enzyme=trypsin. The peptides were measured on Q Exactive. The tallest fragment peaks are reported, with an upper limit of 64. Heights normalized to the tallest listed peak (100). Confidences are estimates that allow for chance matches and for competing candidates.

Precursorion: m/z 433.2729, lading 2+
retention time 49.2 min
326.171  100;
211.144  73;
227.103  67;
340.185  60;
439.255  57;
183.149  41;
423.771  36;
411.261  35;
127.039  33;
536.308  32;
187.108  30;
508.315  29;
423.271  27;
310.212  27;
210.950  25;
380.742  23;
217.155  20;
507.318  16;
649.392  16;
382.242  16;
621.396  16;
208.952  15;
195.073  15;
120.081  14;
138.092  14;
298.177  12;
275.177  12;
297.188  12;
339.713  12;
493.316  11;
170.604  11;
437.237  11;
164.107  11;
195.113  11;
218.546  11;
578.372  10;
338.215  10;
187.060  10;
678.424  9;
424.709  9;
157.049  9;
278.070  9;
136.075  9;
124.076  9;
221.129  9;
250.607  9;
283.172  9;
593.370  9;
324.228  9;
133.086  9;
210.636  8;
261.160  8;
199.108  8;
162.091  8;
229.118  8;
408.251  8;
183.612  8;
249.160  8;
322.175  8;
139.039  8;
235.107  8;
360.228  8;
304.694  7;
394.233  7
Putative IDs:
#1 LPEVPIVV 70%
#2 IPEVPLVV 25%
Ions assigned for the leading candidate: 326.17 -> internal PEV, 211.14 -> b2, 340.19 -> b3, 439.26 -> b4, 183.15 -> a2, 411.26 -> a4, 536.31 -> b5, 508.32 -> a5, 310.21 -> internal VPI, 217.16 -> y2, 649.39 -> b6, 621.40 -> a6, 322.18 -> b3-H2O